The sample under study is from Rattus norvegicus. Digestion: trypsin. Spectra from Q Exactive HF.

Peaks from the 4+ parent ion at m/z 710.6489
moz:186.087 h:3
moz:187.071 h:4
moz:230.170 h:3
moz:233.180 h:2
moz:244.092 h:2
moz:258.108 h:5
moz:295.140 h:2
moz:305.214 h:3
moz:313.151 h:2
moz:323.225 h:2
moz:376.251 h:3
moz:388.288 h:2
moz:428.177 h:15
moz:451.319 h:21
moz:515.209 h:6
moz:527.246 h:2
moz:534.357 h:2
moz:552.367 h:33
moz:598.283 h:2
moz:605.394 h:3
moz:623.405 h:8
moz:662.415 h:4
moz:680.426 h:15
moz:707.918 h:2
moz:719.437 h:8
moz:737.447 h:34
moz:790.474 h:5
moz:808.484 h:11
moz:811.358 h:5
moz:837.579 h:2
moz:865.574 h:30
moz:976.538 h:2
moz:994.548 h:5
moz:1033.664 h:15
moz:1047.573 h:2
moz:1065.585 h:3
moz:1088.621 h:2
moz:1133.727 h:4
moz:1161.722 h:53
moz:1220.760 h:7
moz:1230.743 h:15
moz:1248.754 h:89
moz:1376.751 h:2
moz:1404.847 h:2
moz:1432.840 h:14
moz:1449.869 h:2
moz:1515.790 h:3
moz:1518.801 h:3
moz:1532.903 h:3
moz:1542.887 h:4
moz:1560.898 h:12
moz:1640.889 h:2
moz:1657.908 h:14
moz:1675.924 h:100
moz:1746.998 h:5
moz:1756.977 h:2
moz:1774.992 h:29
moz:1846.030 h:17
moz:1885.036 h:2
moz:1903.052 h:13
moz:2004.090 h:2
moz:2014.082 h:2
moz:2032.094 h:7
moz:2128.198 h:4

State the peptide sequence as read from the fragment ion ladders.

A neutral mass of 2838.566 Da follows from the precursor at m/z 710.6489 with charge 4+.

Beginning at water plus a proton (19.018), read the y ions from the C-terminus:
y1 451.319: +432.301 = K(+304.21)
y2 552.367: +101.048 = T
y3 623.405: +71.038 = A
y4 680.426: +57.021 = G
y5 737.447: +57.021 = G
y6 808.484: +71.037 = A
y 994.548: +186.064 = a gap, perhaps W, or A + D, or E + G
y 1065.585: +71.037 = A
From the end of the y ladder to the whole peptide (MH+): 1773.99 = a gap that this step does not resolve

b-ion series, N-terminus onward, starting at 1.007 (a proton):
b1 376.251: +375.244 = A with the terminal +304.21
b3 865.574: +489.323 = a gap, perhaps G + K(+304.21)
b5 1033.664: +168.090 = a gap, perhaps A + P
b6 1161.722: +128.058 = Q
b7 1248.754: +87.032 = S
b9 1432.840: +184.086 = a gap, perhaps P + S
b10 1560.898: +128.058 = Q
b11 1675.924: +115.026 = D
b12 1774.992: +99.068 = V
b13 1846.030: +71.038 = A
b14 1903.052: +57.022 = G
b15 2032.094: +129.042 = E

Sequence with mass gaps: (tmtpro)-A[489.323][168.090]QS[184.086]QDVAGEAGGATK(tmtpro).

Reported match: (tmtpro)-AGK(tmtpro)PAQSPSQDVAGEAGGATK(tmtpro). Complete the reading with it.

GK(tmtpro) accounts for the 489.323 gap (calc. 489.324).
PA accounts for the 168.090 gap (calc. 168.090).
PS accounts for the 184.086 gap (calc. 184.085).
Calculated mass 2838.566 Da; observed 2838.566 Da.

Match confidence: 0.99
Ion assignments: 1675.924 [b11+] | 1248.754 [b7+] | 1161.722 [b6+] | 737.447 [y5+] | 552.367 [y2+] | 865.574 [b3+] | 1774.992 [b12+] | 451.319 [y1+] | 1846.030 [b13+] | 1033.664 [b5+] | 1230.743 [b7-H2O+] | 680.426 [y4+] | 428.177 [int PSQD] | 1657.908 [b11-H2O+] | 1432.840 [b9+] | 1903.052 [b14+] | 1560.898 [b10+] | 808.484 [y6+] | 623.405 [y3+] | 719.437 [y5-H2O+] | 2032.094 [b15+] | 1220.760 [a7+] | 994.548 [y8+] | 258.108 [int AGE] | 1746.998 [a12+] | 790.474 [y6-H2O+] | 662.415 [y4-H2O+] | 187.071 [int GE] | 1133.727 [a6+] | 1542.887 [b10-H2O+] | 305.214 [whole tag] | 1065.585 [y9+] | 376.251 [b1+] | 605.394 [y3-H2O+] | 1532.903 [a10+] | 186.087 [int AGG] | 1885.036 [b14-H2O+] | 976.538 [y8-H2O+] | 313.151 [int QSP] | 837.579 [a3+] | 1756.977 [b12-H2O+] | 2004.090 [a15+] | 527.246 [int PSQDV] | 707.918 [b9-H2O++] | 534.357 [y2-H2O+] | 244.092 [int QD] | 295.140 [int QSP-H2O] | 1047.573 [y9-H2O+] | 598.283 [int PSQDVA] | 1404.847 [a9+] | 2014.082 [b15-H2O+]